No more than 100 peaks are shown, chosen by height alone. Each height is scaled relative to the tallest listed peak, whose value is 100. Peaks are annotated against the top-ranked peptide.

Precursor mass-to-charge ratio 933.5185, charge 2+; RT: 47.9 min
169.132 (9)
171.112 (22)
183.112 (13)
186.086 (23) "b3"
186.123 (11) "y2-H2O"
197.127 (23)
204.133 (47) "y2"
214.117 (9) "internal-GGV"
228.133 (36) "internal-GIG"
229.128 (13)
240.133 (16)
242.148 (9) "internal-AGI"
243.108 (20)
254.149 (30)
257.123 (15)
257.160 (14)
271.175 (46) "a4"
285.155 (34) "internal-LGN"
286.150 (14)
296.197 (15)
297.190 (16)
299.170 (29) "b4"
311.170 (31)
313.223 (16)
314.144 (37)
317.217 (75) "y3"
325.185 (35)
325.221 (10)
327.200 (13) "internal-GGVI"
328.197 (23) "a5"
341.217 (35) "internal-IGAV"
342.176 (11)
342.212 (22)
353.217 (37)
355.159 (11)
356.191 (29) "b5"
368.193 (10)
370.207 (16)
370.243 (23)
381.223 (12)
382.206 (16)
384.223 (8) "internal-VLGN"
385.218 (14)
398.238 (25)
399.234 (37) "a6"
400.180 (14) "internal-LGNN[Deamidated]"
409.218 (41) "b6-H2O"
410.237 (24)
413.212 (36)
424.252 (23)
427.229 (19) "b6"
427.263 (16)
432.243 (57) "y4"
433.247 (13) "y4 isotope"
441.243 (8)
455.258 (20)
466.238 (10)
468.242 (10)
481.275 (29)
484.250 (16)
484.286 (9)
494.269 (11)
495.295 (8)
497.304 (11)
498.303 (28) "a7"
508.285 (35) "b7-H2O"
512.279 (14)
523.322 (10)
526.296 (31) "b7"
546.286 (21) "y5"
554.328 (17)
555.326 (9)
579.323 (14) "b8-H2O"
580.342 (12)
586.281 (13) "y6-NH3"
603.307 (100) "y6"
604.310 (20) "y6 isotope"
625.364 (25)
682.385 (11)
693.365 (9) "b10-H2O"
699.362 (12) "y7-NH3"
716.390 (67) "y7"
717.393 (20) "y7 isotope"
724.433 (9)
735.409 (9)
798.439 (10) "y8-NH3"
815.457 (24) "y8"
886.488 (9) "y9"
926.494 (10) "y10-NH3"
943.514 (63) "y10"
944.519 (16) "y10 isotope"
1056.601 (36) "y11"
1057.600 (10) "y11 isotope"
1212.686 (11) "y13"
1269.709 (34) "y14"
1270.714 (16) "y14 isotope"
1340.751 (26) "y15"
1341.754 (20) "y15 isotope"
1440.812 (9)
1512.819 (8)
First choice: GAGIGAVAGGVIGAVLGNN[Deamidated]LGK
Match probability: 98%
Mods: deamidation on N19 | Formula: C81H140N24O26 | Theoretical neutral mass: 1865.0371 Da | Precursor mass error: -7.8 ppm | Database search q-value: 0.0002 | From protein: OmpA/MotB domain protein (Fjoh_0258, A5FNC8) | Organism: Flavobacterium johnsoniae | Precursor neutral mass: 1865.022 Da | Order not shown by the fragments: G1-G3, G10-V11, G21-K22

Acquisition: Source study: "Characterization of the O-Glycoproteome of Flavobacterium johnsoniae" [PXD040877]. The material is from Flavobacterium johnsoniae UW101. Sample conditions: strain: UW101; material: soluble fraction; extract: SDS-PAGE gel bands, trypsin digest. The peptides come from proteins digested with trypsin. The mass spectrometer was Orbitrap Fusion Lumos.